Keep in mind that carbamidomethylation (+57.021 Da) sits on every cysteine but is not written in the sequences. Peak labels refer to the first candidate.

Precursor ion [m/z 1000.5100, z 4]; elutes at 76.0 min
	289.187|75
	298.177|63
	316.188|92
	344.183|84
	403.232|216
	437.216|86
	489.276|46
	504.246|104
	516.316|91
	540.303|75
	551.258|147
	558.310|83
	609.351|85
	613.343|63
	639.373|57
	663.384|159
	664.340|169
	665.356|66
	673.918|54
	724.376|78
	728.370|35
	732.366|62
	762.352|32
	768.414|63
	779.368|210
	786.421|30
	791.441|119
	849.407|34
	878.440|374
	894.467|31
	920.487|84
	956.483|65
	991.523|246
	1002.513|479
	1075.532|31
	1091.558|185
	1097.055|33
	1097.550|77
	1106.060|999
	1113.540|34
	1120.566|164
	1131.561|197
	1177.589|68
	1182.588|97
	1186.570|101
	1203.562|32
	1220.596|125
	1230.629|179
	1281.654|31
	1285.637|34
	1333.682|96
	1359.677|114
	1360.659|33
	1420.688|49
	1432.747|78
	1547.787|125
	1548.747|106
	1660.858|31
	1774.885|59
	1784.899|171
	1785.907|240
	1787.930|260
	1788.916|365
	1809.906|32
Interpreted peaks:
  289.19 y(3)+ +AAK
  403.23 y(4)+ +N
  516.32 y(5)+ +I
  663.38 y(6)+ +F
  791.44 y(7)+ +Q
  920.49 y(8)+ +E
  1091.56 y(10)+ +GN
  1220.60 y(11)+ +E
  1333.68 y(12)+ +L
  1432.75 y(13)+ +V
  1788.92 y(16)+ +NIE
  1106.06 b(19)++
  1203.56 y(11)-NH3+
  1097.06 b(19)-H2O++
  1097.55 b(19)-NH3++
  437.22 int(LGEH)
Peptide call: (ac)-VVSAGHCYKPHIQVRLGEHNIEVLEGNEQFINAAK (prob. 90%)
Modified residues: acetylation on the N-terminus
Elemental formula: C176H276N52O53S
Calculated mass: 3998.0221 Da
Precursor mass error: -2.8 ppm
From protein: Putative trypsin-6 (PRSS3P2, Q8NHM4)
Protein positions: 58-92
Taxon: Homo sapiens
Observed mass: 3998.011 Da
Residues the ladder does not order: V1-H19, N20-E22, G26-N27, A33-K35

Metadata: The specimen is from Homo sapiens. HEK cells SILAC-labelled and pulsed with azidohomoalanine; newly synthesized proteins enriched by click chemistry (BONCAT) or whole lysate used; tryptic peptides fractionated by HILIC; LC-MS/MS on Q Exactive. Recorded for this sample: material: cultured cells; fraction: HILIC fraction 10. The method of fragmentation was HCD.